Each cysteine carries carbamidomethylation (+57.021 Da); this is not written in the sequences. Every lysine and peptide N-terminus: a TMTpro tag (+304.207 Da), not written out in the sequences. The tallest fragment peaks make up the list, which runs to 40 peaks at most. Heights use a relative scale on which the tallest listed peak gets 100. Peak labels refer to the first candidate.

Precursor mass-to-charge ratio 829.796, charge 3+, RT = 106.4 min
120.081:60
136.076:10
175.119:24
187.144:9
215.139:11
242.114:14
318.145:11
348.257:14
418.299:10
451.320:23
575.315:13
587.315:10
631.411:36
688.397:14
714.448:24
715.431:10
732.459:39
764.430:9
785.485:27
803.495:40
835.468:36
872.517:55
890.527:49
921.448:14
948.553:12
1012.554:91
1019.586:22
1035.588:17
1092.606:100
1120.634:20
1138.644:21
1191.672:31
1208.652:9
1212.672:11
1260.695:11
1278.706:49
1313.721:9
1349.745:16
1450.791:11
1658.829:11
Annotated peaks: 1092.606 is y10, 120.081 is imm(F), 872.517 is b7-H2O, 890.527 is b7, 1278.706 is y12, 803.495 is b6, 732.459 is b5, 835.468 is y7, 631.411 is b4, 1191.672 is y11, 785.485 is b6-H2O, 175.119 is y1, 714.448 is b5-H2O, 1019.586 is b8-H2O, 1138.644 is b9, 1120.634 is b9-H2O, 1035.588 is y9, 1349.745 is y13, 688.397 is y6, 575.315 is y5, 948.553 is y8, 1450.791 is y14, 215.139 is int. LT, 1260.695 is y12-H2O, 418.299 is b1, 187.144 is int. LT-CO
Assignment: LGGVTASFTASVGSLFLTAIDR (very strong)
PTMs: only the fixed ones | Formula: C106[13C]7H184N26[15N]2O34 | Calculated mass: 2486.3705 Da | Matched intensity: 76% | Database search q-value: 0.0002 | Taxon: Rattus norvegicus | Residues whose order the peaks leave open: G2-V4, T18-D21

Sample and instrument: Source organism: Rattus norvegicus. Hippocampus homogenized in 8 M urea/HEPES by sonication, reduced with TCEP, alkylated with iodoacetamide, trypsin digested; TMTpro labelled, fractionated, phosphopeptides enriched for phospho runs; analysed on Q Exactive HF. Sample details: material: hippocampus; time: aged (70 weeks old at start); tmt mix: ethanol gavage and water gavage rats; fraction: 4. Proteolytic enzyme: trypsin. Instrument for these spectra: Q Exactive HF.